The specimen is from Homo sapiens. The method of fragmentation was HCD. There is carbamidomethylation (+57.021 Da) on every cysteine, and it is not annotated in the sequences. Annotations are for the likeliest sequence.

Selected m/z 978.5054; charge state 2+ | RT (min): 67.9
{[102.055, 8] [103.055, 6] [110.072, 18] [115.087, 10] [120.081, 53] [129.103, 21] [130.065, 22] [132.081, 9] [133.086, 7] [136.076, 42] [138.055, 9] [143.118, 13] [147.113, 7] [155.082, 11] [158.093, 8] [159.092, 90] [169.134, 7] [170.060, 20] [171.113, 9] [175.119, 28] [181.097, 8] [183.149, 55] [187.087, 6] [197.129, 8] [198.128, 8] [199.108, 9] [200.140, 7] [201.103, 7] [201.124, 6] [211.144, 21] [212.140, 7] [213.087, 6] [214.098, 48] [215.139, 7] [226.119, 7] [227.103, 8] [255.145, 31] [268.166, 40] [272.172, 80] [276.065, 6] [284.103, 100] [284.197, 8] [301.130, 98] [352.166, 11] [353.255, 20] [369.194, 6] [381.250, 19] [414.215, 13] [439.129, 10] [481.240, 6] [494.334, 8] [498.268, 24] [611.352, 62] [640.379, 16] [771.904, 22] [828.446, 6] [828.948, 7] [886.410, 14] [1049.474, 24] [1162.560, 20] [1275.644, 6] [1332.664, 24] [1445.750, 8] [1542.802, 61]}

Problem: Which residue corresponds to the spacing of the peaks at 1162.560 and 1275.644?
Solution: Taking the difference yields 113.084, in agreement with leucine or isoleucine (L/I), residue mass 113.084.

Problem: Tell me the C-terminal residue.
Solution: Arginine [R].

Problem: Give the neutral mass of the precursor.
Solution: 1954.996 Da, from (m/z − 1.00728) × 2.

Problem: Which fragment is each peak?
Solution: 102.055 (immonium E), 136.076 (immonium Y), 143.118 (internal IG-CO), 158.093 (y1-NH3), 159.092 (immonium W), 171.113 (internal IG), 175.119 (y1), 183.149 (internal IP-CO), 199.108 (internal PE-CO), 211.144 (internal IP), 227.103 (internal PE), 255.145 (y2-NH3), 268.166 (internal PIG), 272.172 (y2), 276.065 (internal CD), 284.103 (b2-NH3), 284.197 (internal IGL), 301.130 (b2), 381.250 (internal IPIG), 414.215 (b3), 439.129 (internal YCD), 481.240 (y4-NH3), 494.334 (internal PIGLL), 498.268 (y4), 611.352 (y5), 771.904 (y13++), 828.446 (y14++), 828.948 (y14++ M+1), 886.410 (y7), 1049.474 (y8), 1162.560 (y9), 1275.644 (y10), 1332.664 (y11), 1445.750 (y12), 1542.802 (y13)

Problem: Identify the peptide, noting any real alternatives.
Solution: WNIPIGLLYCDLPEPR, probability 99%